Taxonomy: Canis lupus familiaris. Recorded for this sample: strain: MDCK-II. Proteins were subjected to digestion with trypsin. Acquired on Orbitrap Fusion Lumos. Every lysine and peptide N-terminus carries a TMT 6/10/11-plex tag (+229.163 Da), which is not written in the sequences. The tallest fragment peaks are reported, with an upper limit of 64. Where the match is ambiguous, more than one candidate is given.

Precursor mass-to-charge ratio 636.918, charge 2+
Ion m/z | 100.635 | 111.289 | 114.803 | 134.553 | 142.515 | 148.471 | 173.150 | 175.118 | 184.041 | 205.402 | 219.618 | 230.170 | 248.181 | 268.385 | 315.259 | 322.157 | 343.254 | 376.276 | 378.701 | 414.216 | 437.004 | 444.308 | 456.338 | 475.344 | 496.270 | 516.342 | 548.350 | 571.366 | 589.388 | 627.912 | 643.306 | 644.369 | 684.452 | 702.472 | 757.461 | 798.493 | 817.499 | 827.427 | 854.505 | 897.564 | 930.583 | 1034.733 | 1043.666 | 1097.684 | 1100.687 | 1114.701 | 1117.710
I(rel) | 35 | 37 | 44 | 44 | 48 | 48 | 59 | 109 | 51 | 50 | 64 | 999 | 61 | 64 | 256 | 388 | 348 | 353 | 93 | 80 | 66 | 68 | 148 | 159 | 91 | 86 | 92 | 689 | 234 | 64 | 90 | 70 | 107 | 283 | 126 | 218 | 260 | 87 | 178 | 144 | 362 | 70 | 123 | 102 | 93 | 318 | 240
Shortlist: {"ILDINVK": "near certain"}
Molecular formula: C53[13C]8H107N11[15N]2O15; Monoisotopic mass: 1271.8219 Da; Matched intensity: 59%; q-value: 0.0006; Neutral mass: 1271.821 Da; Order taken from the database: none
Identified fragments:
m/z 230.170: cleaved tag
m/z 315.259: a1
m/z 343.254: b1
m/z 376.276: y1
m/z 456.338: b2
m/z 475.344: y2
m/z 571.366: b3
m/z 589.388: y3
m/z 627.912: precursor-18^2+
m/z 684.452: b4
m/z 702.472: y4
m/z 798.493: b5
m/z 817.499: y5
m/z 897.564: b6
m/z 930.583: y6